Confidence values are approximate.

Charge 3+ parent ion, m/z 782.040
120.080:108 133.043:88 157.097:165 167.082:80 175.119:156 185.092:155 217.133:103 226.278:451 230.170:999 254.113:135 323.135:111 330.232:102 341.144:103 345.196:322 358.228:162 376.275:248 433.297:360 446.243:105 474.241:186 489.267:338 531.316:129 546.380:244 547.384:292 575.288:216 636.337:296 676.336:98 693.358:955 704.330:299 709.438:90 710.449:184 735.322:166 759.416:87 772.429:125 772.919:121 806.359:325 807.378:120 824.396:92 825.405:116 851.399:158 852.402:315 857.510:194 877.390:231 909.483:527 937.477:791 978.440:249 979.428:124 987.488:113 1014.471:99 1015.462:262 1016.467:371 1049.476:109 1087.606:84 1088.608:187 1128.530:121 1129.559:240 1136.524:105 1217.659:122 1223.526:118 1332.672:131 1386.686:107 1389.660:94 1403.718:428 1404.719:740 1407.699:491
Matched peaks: y1 at 175.119, y5 at 575.288, y6 at 735.322, y7 at 806.359, y8 at 877.390, y9 at 978.440, y10 at 1049.476, b1 at 358.228, b2 at 489.267, b3 at 636.337, b4 at 693.358, b6 at 937.477, b4-NH3 at 676.336, a1 at 330.232, a6 at 909.483, immonium F at 120.080, immonium C(cam) at 133.043, cleaved tag at 230.170
First choice: [+229.1629]-QMFGPFPSSSATAAC[+57.0215]NATNR (0.99)
Elemental formula: C96[13C]4H155N28[15N]O32S2 | Calculated monoisotopic mass: 2343.0939 Da | Explained intensity: 40% | Bonds covered: 12 of 19 | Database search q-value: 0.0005 | Taxon: Homo sapiens

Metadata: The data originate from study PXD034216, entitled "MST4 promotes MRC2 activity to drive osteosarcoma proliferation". Taxonomy: Homo sapiens. Conditions of this sample: strain: SaOS-2; material: osteosarcoma cells; tmt mix: MST4 overexpression and empty vector control, three replicates each. Digestion: trypsin. For these measurements the instrument was Orbitrap Fusion and fragmentation was done by HCD.